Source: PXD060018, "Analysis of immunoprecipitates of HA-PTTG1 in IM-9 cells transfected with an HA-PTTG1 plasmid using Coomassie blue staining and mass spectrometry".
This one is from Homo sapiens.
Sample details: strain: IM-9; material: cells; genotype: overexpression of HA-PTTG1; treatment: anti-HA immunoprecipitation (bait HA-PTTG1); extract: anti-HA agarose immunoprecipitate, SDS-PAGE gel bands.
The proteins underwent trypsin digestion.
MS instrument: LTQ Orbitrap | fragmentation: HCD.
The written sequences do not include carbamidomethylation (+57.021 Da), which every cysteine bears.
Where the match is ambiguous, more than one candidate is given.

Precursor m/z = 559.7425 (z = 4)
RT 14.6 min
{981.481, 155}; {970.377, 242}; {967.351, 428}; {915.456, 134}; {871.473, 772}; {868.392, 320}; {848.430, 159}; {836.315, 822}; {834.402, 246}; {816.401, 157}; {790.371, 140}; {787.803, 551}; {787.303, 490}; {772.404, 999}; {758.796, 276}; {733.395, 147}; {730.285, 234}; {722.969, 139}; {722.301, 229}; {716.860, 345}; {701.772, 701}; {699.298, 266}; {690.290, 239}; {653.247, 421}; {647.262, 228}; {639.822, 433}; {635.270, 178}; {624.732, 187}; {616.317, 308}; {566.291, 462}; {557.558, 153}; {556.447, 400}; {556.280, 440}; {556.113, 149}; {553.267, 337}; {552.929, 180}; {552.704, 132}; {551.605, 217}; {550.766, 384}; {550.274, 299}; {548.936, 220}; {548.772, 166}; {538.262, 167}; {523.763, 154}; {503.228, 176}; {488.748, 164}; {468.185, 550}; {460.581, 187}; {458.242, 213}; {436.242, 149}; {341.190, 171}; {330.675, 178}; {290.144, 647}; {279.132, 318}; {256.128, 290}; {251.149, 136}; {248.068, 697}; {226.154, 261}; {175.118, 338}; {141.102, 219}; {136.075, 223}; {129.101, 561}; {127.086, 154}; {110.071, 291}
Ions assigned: 175.118 is y1; 290.144 is y2; 836.315 is y8; 967.351 is y9; 552.704 is y10++; 624.732 is y12++; 653.247 is y13++; 701.772 is y14++; 468.185 is y14+++; 730.285 is y15++; 758.796 is y16++; 787.303 is y17++; 557.558 is y18+++; 970.377 is y21++; 647.262 is y21+++; 722.301 is y23+++; 566.291 is b6; 834.402 is b10; 816.401 is b10-H2O; 141.102 is a2; 110.071 is H immonium; 136.075 is Y immonium; 787.803 is y17++ isotope
Candidates, best first:
1. APKPDGPGGGPGGSHMGGN[-17.0265]YGDDR (prob. 65%)
Measured neutral mass: 2234.941 Da